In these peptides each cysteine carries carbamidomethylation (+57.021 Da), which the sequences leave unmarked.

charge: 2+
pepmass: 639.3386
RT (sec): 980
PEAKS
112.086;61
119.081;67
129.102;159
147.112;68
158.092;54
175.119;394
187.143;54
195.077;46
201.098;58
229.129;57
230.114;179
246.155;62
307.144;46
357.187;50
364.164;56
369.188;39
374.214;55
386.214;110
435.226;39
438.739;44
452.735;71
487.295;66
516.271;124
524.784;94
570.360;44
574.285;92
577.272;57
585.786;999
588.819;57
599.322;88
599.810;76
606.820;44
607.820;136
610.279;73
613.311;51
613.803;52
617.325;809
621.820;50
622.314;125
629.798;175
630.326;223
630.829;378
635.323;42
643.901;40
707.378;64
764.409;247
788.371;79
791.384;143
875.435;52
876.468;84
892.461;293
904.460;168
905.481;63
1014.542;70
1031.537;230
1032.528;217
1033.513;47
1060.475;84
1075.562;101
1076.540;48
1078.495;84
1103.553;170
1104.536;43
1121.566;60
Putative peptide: TQRQGGYLQAR (confidence 99%)
Formula: C53H88N20O17
Monoisotopic mass: 1276.6636 Da
Cleavages seen: 9 of 10
Precursor neutral mass: 1276.663 Da
Stretches of unproven order: G6-Y7
Identified fragments:
112.09 → imm R-NH3
158.09 → y1-NH3
175.12 → y1
229.13 → y2-NH3
230.11 → b2
246.16 → y2
357.19 → y3-NH3
369.19 → b3-NH3
374.21 → y3
386.21 → b3
452.74 → b8(2+)
487.30 → y4
516.27 → y9-NH3(2+)
524.78 → y9(2+)
588.82 → y10(2+)
630.33 → precursor-H2O(2+)
630.83 → precursor-NH3(2+)
707.38 → y6
764.41 → y7
791.38 → b7
875.44 → y8-NH3
876.47 → a8
892.46 → y8
904.46 → b8
1031.54 → y9-NH3
1032.53 → b9
1075.56 → a10
1103.55 → b10

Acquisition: Fragmented using HCD. The peptides are synthetic standards.